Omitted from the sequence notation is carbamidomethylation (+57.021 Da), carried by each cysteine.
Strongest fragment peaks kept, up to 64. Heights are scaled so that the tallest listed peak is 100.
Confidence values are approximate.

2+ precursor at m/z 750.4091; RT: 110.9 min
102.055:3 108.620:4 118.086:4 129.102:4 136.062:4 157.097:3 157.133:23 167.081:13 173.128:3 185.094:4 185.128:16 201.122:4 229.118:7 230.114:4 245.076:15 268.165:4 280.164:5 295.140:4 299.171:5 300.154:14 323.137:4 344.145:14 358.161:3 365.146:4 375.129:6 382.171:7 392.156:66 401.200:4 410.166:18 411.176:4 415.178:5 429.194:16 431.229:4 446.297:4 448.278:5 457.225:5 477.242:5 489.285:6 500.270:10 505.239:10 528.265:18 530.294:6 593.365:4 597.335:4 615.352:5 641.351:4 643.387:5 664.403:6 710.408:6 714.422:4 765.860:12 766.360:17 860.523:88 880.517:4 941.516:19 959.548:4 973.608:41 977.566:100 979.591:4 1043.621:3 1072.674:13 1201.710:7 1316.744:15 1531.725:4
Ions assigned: 448.278: y(4) | 710.408: y(6) | 880.517: y(8) | 977.566: y(9) | 489.285: y(9)(2+) | 323.137: b(3) | 410.166: b(4) | 129.102: y(1)-H2O | 959.548: y(9)-H2O | 392.156: b(4)-H2O | 505.239: b(5)-H2O | 295.140: a(3) | 382.171: a(4) | 268.165: int. LPG | 431.229: int. PGLY | 530.294: int. PGLYV
Candidate sequences: {"(-17.03)-QNPSLPGLYVLTSK": "90%"}
Modified residues: cyclisation to pyroglutamate on the N-terminus
Molecular formula: C69H110N16O21
Explained intensity: 34%
Residues the ladder does not order: Q1-P3, G7-L8, Y9-V10, L11-K14

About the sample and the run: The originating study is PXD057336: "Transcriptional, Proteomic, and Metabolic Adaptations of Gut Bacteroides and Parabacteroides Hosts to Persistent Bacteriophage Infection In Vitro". The protease here was trypsin. MS instrument: Orbitrap Exploris 480 | fragmentation: HCD.